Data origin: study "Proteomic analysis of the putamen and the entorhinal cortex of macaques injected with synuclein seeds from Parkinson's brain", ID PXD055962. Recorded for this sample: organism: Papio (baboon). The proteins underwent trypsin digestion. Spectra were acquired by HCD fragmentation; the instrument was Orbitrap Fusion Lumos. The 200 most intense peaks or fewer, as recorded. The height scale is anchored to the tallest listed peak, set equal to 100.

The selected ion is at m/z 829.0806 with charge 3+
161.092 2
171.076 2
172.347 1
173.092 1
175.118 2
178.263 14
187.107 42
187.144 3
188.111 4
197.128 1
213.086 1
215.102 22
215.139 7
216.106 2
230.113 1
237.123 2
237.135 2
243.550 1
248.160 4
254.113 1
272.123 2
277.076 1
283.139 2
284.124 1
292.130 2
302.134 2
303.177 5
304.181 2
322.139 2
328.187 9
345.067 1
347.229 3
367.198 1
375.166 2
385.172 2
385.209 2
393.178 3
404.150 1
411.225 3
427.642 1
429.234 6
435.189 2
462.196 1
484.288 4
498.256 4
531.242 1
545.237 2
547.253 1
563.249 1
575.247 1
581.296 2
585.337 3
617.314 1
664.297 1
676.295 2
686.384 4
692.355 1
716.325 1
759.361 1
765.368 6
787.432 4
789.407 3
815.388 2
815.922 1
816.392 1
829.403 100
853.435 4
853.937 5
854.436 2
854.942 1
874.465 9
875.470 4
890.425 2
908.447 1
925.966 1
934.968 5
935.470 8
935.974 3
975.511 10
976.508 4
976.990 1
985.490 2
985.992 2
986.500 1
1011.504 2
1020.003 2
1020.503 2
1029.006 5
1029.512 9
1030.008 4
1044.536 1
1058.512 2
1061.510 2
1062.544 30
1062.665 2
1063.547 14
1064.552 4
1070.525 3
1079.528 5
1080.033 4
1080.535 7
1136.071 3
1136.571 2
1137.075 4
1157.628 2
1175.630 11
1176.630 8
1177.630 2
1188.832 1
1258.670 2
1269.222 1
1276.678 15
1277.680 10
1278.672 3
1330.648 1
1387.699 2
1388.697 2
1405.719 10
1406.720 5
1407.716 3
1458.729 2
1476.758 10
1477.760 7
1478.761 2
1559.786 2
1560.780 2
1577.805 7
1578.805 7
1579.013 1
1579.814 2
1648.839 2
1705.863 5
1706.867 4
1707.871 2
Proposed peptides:
#1 DVLTSTYGATAETLSTSTTTHVTK: 99%
Modified residues: none
Theoretical neutral mass: 2484.2231 Da
Precursor error: -1.3 ppm
Matched intensity: 69%
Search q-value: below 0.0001
Protein: Erythrocyte membrane protein band 4.1 like 1 (EPB41L1, A0A2I3M5V1)
Precursor neutral mass: 2484.220 Da
Peaks accounted for: internal AT = 173.092 | a2 = 187.107 | internal LT-CO = 187.144 | a2 M+1 = 188.111 | internal LT-H2O = 197.128 | b2 = 215.102 | internal LT = 215.139 | b2 M+1 = 216.106 | internal GAT = 230.113 | internal HV = 237.135 | y2 = 248.160 | internal TAE-H2O = 284.124 | internal YGA = 292.130 | internal TAE = 302.134 | internal TYG = 322.139 | b3 = 328.187 | y3 = 347.229 | internal TYGA = 393.178 | b4-H2O = 411.225 | b4 = 429.234 | y4 = 484.288 | b5-H2O = 498.256 | y5 = 585.337 | b6 = 617.314 | y6 = 686.384 | y7 = 787.432 | y15++ = 789.407 | y16-H2O++ = 815.922 | y17++ = 853.435 | y17++ M+1 = 853.937 | y17++ M+2 = 854.436 | y17++ M+3 = 854.942 | y8 = 874.465 | y8 M+1 = 875.470 | b9-H2O = 890.425 | y18-H2O++ = 925.966 | y18++ = 934.968 | y18++ M+1 = 935.470 | y18++ M+2 = 935.974 | y9 = 975.511 | y9 M+1 = 976.508 | y19++ = 985.490 | y19++ M+1 = 985.992 | y19++ M+2 = 986.500 | y20-H2O++ = 1020.003 | y20-H2O++ M+1 = 1020.503 | y20++ = 1029.006 | y20++ M+1 = 1029.512 | y20++ M+2 = 1030.008 | y10-H2O = 1044.536 | y10 = 1062.544 | y10 M+1 = 1063.547 | y10 M+2 = 1064.552 | y21-H2O++ = 1070.525 | y21++ = 1079.528 | y21++ M+1 = 1080.033 | y21++ M+2 = 1080.535 | y22++ = 1136.071 | y22++ M+1 = 1136.571 | y22++ M+2 = 1137.075 | y11-H2O = 1157.628 | y11 = 1175.630 | y11 M+1 = 1176.630 | y11 M+2 = 1177.630 | y12-H2O = 1258.670 | y12 = 1276.678 | y12 M+1 = 1277.680 | y12 M+2 = 1278.672 | y13-H2O = 1387.699 | y13-NH3 = 1388.697 | y13 = 1405.719 | y13 M+1 = 1406.720 | y13 M+2 = 1407.716 | y14 = 1476.758 | y14 M+1 = 1477.760 | y14 M+2 = 1478.761 | y15-H2O = 1559.786 | y15-H2O M+1 = 1560.780 | y15 = 1577.805 | y15 M+1 = 1578.805 | y15 M+2 = 1579.814 | y16 = 1648.839 | y17 = 1705.863 | y17 M+1 = 1706.867 | y17 M+2 = 1707.871